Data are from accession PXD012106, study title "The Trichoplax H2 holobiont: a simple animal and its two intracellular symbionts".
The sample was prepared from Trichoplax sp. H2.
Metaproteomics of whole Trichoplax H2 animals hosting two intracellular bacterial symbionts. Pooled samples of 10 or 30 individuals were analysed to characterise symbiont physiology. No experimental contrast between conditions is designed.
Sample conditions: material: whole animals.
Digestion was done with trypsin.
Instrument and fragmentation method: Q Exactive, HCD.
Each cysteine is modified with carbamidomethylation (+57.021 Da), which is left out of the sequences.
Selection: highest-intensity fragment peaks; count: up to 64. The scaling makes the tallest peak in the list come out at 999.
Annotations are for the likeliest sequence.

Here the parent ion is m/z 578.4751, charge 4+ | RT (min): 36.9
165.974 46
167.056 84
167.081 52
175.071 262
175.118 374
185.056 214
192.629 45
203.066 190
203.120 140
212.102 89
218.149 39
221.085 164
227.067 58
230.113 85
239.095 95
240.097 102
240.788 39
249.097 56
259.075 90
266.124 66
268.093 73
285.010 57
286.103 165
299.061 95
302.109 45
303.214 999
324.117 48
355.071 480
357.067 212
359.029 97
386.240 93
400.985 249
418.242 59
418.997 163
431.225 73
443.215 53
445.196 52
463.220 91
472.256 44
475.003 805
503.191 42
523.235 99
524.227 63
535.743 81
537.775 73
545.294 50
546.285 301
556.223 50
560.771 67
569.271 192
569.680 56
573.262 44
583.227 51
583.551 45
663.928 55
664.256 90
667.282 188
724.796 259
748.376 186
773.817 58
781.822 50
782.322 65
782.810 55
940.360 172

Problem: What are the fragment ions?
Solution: y1 (175.118), y2 (303.214), y3 (418.242), y6 (748.376), y7++ (443.215), y8++ (523.235), y10++ (667.282), y10+++ (445.196), y11++ (724.796), y12++ (781.822), y15++ (940.360), b2 (203.066), b2-H2O (185.056), b3-H2O (286.103), a2 (175.071), y12++ iso1 (782.322)

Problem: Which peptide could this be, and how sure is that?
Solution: DSTQDDSNDCQCHGCIDKR
Certainty: near certain, 99%

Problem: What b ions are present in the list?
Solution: b2.

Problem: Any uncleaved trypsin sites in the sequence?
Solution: No cut occurred after K18, so the count is 1.

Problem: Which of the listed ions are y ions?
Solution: y1, y2, y3, y6, y7, y8, y10, y11, y12 and y15.